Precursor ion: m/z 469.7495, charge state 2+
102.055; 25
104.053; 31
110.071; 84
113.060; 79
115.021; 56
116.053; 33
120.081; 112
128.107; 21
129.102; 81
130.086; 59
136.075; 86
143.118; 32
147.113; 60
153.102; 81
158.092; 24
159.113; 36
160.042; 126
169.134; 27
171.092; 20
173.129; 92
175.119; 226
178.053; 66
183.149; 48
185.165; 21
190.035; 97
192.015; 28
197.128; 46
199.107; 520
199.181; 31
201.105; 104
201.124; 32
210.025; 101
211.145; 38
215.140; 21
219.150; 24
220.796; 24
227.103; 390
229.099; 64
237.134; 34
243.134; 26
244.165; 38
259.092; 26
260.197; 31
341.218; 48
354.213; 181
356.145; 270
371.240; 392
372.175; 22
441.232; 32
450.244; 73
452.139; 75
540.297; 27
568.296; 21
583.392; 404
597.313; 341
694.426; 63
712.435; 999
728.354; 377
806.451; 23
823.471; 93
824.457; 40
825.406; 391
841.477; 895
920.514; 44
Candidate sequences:
  LPMFFQR (confidence 98%)
PTMs: none | Chemical formula: C45H67N11O9S | Precursor mass error: +0.1 ppm | Neutral mass: 937.484 Da | Residues the ladder does not order: F5-Q6
Peak assignments:
102.055; 25 <unassigned>
104.053; 31 <Imm-M>
110.071; 84 <unassigned>
113.060; 79 <unassigned>
115.021; 56 <unassigned>
116.053; 33 <unassigned>
120.081; 112 <Imm-F>
128.107; 21 <unassigned>
129.102; 81 <unassigned>
130.086; 59 <unassigned>
136.075; 86 <unassigned>
143.118; 32 <unassigned>
147.113; 60 <unassigned>
153.102; 81 <unassigned>
158.092; 24 <y1-NH3>
159.113; 36 <unassigned>
160.042; 126 <unassigned>
169.134; 27 <unassigned>
171.092; 20 <unassigned>
173.129; 92 <unassigned>
175.119; 226 <y1>
178.053; 66 <unassigned>
183.149; 48 <a2>
185.165; 21 <unassigned>
190.035; 97 <unassigned>
192.015; 28 <unassigned>
197.128; 46 <unassigned>
199.107; 520 <unassigned>
199.181; 31 <unassigned>
201.105; 104 <unassigned>
201.124; 32 <unassigned>
210.025; 101 <unassigned>
211.145; 38 <b2>
215.140; 21 <unassigned>
219.150; 24 <unassigned>
220.796; 24 <unassigned>
227.103; 390 <unassigned>
229.099; 64 <unassigned>
237.134; 34 <unassigned>
243.134; 26 <unassigned>
244.165; 38 <unassigned>
259.092; 26 <unassigned>
260.197; 31 <unassigned>
341.218; 48 <unassigned>
354.213; 181 <unassigned>
356.145; 270 <unassigned>
371.240; 392 <unassigned>
372.175; 22 <unassigned>
441.232; 32 <unassigned>
450.244; 73 <y3>
452.139; 75 <unassigned>
540.297; 27 <unassigned>
568.296; 21 <unassigned>
583.392; 404 <unassigned>
597.313; 341 <y4>
694.426; 63 <unassigned>
712.435; 999 <unassigned>
728.354; 377 <y5>
806.451; 23 <unassigned>
823.471; 93 <unassigned>
824.457; 40 <unassigned>
825.406; 391 <y6>
841.477; 895 <unassigned>
920.514; 44 <unassigned>

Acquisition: The digesting enzyme was trypsin. The software merged each recognised isotope cluster into one peak at charge 1.